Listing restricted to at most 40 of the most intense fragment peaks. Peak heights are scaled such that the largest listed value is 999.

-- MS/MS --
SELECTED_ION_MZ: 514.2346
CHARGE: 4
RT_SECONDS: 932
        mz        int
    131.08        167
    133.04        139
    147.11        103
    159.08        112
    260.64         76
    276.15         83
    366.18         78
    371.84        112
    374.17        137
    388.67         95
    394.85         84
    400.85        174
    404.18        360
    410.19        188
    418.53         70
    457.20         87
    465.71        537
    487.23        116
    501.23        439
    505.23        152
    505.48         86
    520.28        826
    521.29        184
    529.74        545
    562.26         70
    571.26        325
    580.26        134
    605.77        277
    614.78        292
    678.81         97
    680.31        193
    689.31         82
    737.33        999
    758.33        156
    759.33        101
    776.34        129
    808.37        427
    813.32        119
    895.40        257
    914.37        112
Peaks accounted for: 131.08 a2 | 133.04 imm(C(cam)) | 147.11 y1 | 159.08 b2 | 260.64 y4^2 | 276.15 y2 | 374.17 int PFE | 388.67 b8^2 | 457.20 b10-NH3^2 | 465.71 b10^2 | 501.23 b11^2 | 520.28 y4 | 529.74 b12^2 | 571.26 b13-H2O^2 | 580.26 b13^2 | 614.78 b14-H2O^2 | 678.81 b16-H2O^2 | 680.31 y5 | 689.31 b7 | 737.33 y6 | 758.33 b8-H2O | 759.33 b8-H2O isotope | 776.34 b8 | 808.37 y7 | 895.40 y8
Match: ASQHHGASPGAGTSAGC[Carbamidomethyl]PFEK - 99%
Molecular formula: C85H128N28O30S
Theoretical neutral mass: 2052.9072 Da
Mass error: +1.0 ppm
Share of listed intensity explained: 75%
Bond coverage: 13 of 20
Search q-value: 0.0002
Measured neutral mass: 2052.909 Da
Order taken from the database: A1-S2, Q3-A7, P9-G10, P18-F19

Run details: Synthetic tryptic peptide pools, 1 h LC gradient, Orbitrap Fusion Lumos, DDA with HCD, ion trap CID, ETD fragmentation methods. Sample details: run type: standard; material: synthetic tryptic peptide pool. MS2 fragmentation method: HCD. Material: synthetic peptides.